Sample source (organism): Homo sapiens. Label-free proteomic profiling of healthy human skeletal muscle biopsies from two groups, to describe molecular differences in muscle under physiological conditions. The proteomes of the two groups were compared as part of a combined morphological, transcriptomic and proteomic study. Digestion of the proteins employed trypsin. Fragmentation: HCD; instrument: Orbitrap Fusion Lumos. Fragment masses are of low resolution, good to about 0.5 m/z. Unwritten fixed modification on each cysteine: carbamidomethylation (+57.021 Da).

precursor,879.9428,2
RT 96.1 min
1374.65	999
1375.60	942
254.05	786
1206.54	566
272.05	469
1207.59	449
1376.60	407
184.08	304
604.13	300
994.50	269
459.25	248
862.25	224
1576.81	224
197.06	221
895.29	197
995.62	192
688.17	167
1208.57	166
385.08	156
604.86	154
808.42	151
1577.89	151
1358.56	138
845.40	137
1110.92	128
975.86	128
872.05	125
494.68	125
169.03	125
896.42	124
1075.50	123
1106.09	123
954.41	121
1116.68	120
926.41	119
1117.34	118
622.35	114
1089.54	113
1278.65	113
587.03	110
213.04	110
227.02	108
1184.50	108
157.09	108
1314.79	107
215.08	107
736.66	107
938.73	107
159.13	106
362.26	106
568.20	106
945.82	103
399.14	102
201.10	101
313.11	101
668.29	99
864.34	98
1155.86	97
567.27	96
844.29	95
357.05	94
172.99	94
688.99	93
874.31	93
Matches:
- [Formyl]-VSGLPAPDVSWYLNGR	good, 85%
- something else	speculative, 15%
Modified residues: formylation on the N-terminus; Formula: C80H119N21O24; Monoisotopic mass: 1757.8737 Da; Precursor mass error: -1.5 ppm; Share of listed intensity explained: 51%; Cleavages seen: 8 of 15; Neutral mass: 1757.871 Da; Residues the ladder does not order: V1-S2, P5-A6, P7-D8, W11-Y12, L13-R16
Annotated peaks:
m/z 459.25: y4+
m/z 808.42: y6+
m/z 895.29: y7+
m/z 994.50: y8+
m/z 1206.54: y10+
m/z 1374.65: y12+
m/z 215.08: b2+
m/z 272.05: b3+
m/z 385.08: b4+
m/z 864.34: b9+
m/z 157.09: y1-H2O+
m/z 197.06: b2-H2O+
m/z 254.05: b3-H2O+
m/z 622.35: y5+ or a7+
m/z 159.13: imm(W)
m/z 896.42: y7+ isotope
m/z 995.62: y8+ isotope
m/z 1207.59: y10+ isotope
m/z 1375.60: y12+ isotope